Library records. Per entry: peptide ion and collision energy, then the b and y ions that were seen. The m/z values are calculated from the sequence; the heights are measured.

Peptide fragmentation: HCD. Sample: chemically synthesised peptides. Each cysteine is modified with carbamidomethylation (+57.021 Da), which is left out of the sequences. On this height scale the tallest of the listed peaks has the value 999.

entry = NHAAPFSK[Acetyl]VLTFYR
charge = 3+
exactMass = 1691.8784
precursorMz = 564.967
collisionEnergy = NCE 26
m/z	интенсивность	отнесение
175.119	40	y1
246.122	20	b5^2
252.109	60	b2
323.146	60	b3
338.182	60	y2
350.195	30	y5^2
363.172	20	b7^2
394.183	250	b4
448.225	140	b8^2
484.782	40	y7^2
485.251	210	y3
491.236	30	b5
497.759	130	b9^2
528.298	20	y8^2
554.301	20	b10^2
586.298	639	y4
604.825	30	b11^2
638.305	280	b6
650.358	20	y10^2
699.382	999	y5
725.337	100	b7
798.451	500	y6
895.442	370	b8
968.556	60	y7
994.510	170	b9
1055.588	60	y8
1107.595	10	b10

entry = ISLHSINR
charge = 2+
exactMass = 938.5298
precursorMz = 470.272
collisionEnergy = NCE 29
m/z	интенсивность	отнесение
175.119	90	y1
201.123	190	b2
289.162	50	y2
313.672	999	y5^2
370.214	410	y6^2
402.246	130	y3
413.730	769	y7^2
451.266	60	b4
489.278	869	y4
538.298	30	b5
626.337	719	y5
739.421	250	y6
826.453	290	y7

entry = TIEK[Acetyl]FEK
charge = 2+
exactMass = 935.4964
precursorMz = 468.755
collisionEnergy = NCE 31
m/z	интенсивность	отнесение
147.113	70	y1
215.139	170	b2
276.155	60	y2
418.232	40	y6^2
423.224	220	y3
593.329	200	y4
722.372	999	y5
835.456	100	y6

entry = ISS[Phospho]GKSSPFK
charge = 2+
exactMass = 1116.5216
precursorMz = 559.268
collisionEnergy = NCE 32
m/z	интенсивность	отнесение
147.113	719	y1
201.123	300	b2
294.181	170	y2
347.200	50	y6^2
368.122	50	b3
375.711	80	y7^2
391.234	589	y3
459.210	180	y8^2
478.266	250	y4
502.726	210	y9^2
553.238	40	b5
565.298	999	y5
693.393	100	y6
727.302	40	b7
750.414	679	y7
917.413	160	y8
971.423	40	b9
1004.445	130	y9

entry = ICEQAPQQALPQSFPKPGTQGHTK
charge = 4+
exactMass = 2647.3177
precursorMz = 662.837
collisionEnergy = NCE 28
m/z	интенсивность	отнесение
147.113	20	y1
248.160	20	y2
274.122	70	b2
403.165	20	b3
413.214	20	y8^2
503.932	200	y14^3
525.788	40	y10^2
531.223	60	b4
541.626	10	y15^3
599.322	20	y11^2
602.260	280	b5
642.838	80	y12^2
683.029	110	y19^3
699.313	40	b6
706.708	10	y20^3
706.868	40	y13^2
728.369	10	y7
755.394	999	y14^2
811.936	140	y15^2
825.421	110	y8
827.372	50	b7
847.455	140	y16^2
911.484	110	y17^2
953.516	10	y9
955.430	30	b8
975.513	10	y18^2
1024.040	20	y19^2
1026.467	80	b9
1050.569	110	y10
1139.551	20	b10
1284.670	30	y12
1509.781	10	y14

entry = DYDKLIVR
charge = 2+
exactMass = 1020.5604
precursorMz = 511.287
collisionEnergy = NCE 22
m/z	интенсивность	отнесение
175.119	270	y1
274.187	160	y2
279.098	170	b2
314.729	110	y5^2
372.242	350	y6^2
387.271	350	y3
394.124	240	b3
453.774	999	y7^2
500.355	649	y4
522.219	100	b4
628.450	370	y5
635.304	150	b5
743.477	579	y6
748.388	70	b6
847.456	90	b7

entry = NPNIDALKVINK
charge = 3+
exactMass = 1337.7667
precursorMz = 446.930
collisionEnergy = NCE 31
m/z	интенсивность	отнесение
147.113	340	y1
212.103	729	b2
237.158	10	y4^2
261.156	999	y2
301.205	60	y5^2
374.240	639	y3
393.266	30	y7^2
433.740	40	b8^2
450.779	40	y8^2
473.308	949	y4
507.321	30	y9^2
539.816	10	b10^2
564.343	90	y10^2
601.403	80	y5
612.869	110	y11^2
714.487	20	y6
785.524	20	y7
866.473	70	b8
900.551	50	y8
965.541	40	b9
1013.635	10	y9

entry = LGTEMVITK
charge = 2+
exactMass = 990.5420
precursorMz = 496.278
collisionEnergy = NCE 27
m/z	интенсивность	отнесение
147.113	190	y1
171.113	270	b2
248.160	200	y2
272.160	80	b3
360.702	10	y6^2
361.245	140	y3
401.203	20	b4
411.225	200	y7^2
460.313	120	y4
532.244	20	b5
591.353	380	y5
631.312	70	b6
720.396	330	y6
744.396	10	b7
821.444	490	y7
845.444	60	b8
878.465	999	y8

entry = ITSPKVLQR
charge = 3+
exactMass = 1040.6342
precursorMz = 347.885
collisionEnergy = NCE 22
m/z	интенсивность	отнесение
175.119	10	y1
215.139	70	b2
303.178	20	y2
322.216	50	y5^2
370.742	470	y6^2
414.259	669	y7^2
416.262	80	y3
434.269	50	b8^2
464.782	999	y8^2
515.330	100	y4
643.425	40	y5
740.478	80	y6

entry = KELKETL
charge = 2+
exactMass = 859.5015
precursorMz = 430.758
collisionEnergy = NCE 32
m/z	интенсивность	отнесение
132.102	999	y1
233.150	642	y2
258.145	250	b2
314.687	36	b5^2
362.192	36	y3
365.211	250	b6^2
371.229	749	b3
490.287	500	y4
499.324	178	b4
603.371	535	y5
628.366	178	b5
729.414	143	b6
732.414	500	y6